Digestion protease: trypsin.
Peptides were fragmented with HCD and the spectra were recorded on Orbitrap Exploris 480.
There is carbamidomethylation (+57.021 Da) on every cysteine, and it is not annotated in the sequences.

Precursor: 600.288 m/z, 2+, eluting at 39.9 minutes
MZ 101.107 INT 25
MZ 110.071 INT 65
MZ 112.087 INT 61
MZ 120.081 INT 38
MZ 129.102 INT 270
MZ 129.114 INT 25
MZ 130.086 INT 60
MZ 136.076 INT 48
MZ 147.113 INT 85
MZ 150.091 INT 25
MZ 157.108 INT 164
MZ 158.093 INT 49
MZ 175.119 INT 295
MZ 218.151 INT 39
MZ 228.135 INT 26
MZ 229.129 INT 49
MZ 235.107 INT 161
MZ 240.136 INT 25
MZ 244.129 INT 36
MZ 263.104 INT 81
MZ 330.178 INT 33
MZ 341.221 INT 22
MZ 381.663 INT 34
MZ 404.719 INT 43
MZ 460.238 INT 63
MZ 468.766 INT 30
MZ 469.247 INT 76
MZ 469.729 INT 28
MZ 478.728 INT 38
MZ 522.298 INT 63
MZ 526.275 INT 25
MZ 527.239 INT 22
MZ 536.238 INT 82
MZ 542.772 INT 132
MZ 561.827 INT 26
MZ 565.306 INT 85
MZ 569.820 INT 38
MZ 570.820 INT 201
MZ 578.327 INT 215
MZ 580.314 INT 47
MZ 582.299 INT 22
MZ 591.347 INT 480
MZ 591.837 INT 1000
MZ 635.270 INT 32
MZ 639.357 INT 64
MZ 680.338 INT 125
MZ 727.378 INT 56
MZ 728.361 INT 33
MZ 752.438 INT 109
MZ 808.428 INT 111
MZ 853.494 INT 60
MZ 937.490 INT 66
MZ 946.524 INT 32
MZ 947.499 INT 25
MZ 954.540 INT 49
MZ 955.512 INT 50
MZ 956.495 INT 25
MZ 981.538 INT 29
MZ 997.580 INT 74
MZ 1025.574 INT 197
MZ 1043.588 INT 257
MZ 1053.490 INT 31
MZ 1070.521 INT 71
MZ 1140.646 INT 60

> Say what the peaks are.
129.10 y1-H2O
235.11 a2
542.77 y8++
680.34 y5
808.43 y6
147.11 y1
565.31 y4
263.10 b2
469.25 y7++
937.49 y7
460.24 y7-H2O++
112.09 imm R-NH3
130.09 y1-NH3
404.72 y6++
120.08 imm F
244.13 y2-H2O
635.27 b5
469.73 b7++
129.11 imm R
101.11 imm K
527.24 b8++

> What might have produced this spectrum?
DFEKDFRDK (99%)
Probably mixed in: RPGQSLITTAR, 2+, precursor 600.35. Ions: y1 175.12, b5 526.28, b6 639.36, b7 752.44, b8 853.49, b9 954.54, b10 1025.57, y10 1043.59